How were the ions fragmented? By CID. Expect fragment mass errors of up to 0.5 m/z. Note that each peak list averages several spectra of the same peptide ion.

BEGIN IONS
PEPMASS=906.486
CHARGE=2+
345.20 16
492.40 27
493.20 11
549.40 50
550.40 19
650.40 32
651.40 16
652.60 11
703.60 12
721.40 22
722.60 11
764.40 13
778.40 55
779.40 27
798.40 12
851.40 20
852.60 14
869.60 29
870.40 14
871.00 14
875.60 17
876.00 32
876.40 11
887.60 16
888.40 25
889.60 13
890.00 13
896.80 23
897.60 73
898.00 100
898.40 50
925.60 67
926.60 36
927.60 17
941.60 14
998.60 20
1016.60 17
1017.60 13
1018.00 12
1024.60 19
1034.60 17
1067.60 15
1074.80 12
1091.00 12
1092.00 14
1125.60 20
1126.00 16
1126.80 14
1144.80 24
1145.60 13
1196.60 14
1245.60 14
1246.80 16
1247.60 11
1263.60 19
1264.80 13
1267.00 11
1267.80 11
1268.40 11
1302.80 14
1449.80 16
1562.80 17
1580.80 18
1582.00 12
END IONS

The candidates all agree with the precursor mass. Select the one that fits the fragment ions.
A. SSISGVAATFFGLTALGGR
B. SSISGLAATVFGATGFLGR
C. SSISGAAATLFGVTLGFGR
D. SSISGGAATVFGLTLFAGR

B - SSISGLAATVFGATGFLGR.

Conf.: 99%
Peaks accounted for: [(345.20, "y3 +LGR"), (492.40, "y4 +F"), (549.40, "y5 +G"), (650.40, "y6 +T"), (721.40, "y7 +A"), (778.40, "y8 +G"), (925.60, "y9 +F"), (1024.60, "y10 +V"), (1125.60, "y11 +T"), (1196.60, "y12 +A"), (1267.80, "y13 +A"), (887.60, "b10"), (1034.60, "b11 +F"), (1263.60, "b14 +GAT"), (1580.80, "b17 +GFL"), (869.60, "b10-H2O"), (1016.60, "b11-H2O"), (1245.60, "b14-H2O"), (1302.80, "b15-H2O"), (1449.80, "b16-H2O"), (1562.80, "b17-H2O"), (897.60, "p-H2O(2+)"), (493.20, "y4 iso1"), (550.40, "y5 iso1"), (651.40, "y6 iso1"), (722.60, "y7 iso1"), (779.40, "y8 iso1"), (870.40, "b10-H2O iso1"), (926.60, "y9 iso1"), (1017.60, "b11-H2O iso1"), (1582.00, "b17 iso1")]